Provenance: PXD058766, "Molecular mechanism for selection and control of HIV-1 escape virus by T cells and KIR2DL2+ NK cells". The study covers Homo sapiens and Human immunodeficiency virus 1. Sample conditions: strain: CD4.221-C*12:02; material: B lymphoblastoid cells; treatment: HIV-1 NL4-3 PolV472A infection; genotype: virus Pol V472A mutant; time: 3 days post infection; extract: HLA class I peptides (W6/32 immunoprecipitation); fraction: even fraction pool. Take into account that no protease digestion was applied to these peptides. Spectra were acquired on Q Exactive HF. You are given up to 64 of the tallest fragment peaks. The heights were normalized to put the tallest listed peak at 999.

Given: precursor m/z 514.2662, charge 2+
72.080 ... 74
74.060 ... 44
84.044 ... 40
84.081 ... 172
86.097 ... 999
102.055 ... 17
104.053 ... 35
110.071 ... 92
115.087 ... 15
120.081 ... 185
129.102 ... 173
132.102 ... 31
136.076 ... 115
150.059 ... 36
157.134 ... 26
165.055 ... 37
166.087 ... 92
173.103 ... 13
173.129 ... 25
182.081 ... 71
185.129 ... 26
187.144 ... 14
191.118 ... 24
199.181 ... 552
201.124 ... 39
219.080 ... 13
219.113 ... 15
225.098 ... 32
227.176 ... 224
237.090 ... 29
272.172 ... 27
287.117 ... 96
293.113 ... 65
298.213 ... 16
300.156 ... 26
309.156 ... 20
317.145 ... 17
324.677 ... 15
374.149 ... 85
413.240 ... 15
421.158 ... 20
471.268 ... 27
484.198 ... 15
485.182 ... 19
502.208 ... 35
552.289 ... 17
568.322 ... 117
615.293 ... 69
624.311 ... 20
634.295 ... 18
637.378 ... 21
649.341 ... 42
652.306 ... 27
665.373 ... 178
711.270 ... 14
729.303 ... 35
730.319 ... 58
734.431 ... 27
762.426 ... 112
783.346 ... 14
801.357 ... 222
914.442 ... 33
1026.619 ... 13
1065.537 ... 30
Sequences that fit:
1) ILADIQSHM - 99%
Modified residues: none
Monoisotopic mass: 1026.5168 Da
Error: +1.0 ppm
Matched intensity: 57%
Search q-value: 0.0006
Protein's organism: Homo sapiens
Peak labels:
m/z 150.059: y1
m/z 287.117: y2
m/z 374.149: y3
m/z 502.208: y4
m/z 615.293: y5
m/z 730.319: y6
m/z 801.357: y7
m/z 914.442: y8
m/z 227.176: b2
m/z 298.213: b3
m/z 413.240: b4
m/z 484.198: y4-H2O
m/z 485.182: y4-NH3
m/z 783.346: y7-H2O
m/z 199.181: a2
m/z 157.134: internal-LA-CO
m/z 185.129: internal-LA
m/z 225.098: internal-SH
m/z 300.156: internal-LAD
m/z 84.044: immonium Q-NH3
m/z 86.097: immonium L/I
m/z 104.053: immonium M
m/z 110.071: immonium H